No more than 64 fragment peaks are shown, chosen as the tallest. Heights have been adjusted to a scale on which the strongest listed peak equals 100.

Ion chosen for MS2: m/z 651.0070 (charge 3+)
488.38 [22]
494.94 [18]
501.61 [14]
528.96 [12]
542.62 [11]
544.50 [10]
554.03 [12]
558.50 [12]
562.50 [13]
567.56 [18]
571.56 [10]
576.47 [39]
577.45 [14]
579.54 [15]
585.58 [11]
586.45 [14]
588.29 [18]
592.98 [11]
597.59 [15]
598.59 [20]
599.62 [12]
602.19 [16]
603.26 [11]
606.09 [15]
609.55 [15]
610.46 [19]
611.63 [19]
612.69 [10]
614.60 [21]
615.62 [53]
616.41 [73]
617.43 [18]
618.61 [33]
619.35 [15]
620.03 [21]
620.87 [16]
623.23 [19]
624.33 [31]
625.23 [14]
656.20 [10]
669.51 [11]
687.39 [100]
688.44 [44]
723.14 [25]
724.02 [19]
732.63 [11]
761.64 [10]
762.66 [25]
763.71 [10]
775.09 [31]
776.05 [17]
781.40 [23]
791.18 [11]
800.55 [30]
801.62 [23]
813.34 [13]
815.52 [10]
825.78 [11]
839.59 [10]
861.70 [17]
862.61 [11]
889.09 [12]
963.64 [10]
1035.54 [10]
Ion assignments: 687.39 [b6 or y6] | 616.41 [y5] | 576.47 [b9++] | 800.55 [y7] | 488.38 [y4] | 617.43 [y5 iso1] | 494.94 [b8++] | 889.09 [b15++] | 732.63 [b12++] | 963.64 [y8] | 839.59 [b14++]
Best hit: TAKKEEED(+57.02)YIAQTLVR (speculative); or TAKKEEE(+57.02)DYIAQTLVR (speculative); or TAKKEE(+57.02)EDYIAQTLVR (speculative); or TAKKE(+57.02)EEDYIAQTLVR (speculative)
The doubt is over which residue is modified.
Observed mass: 1949.999 Da

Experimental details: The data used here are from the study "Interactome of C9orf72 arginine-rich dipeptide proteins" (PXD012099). Sample: Drosophila melanogaster. Cleavage enzyme: trypsin. Acquisition details: instrument LTQ Orbitrap Velos, fragmentation CID. Expect fragment mass errors of up to 0.5 m/z.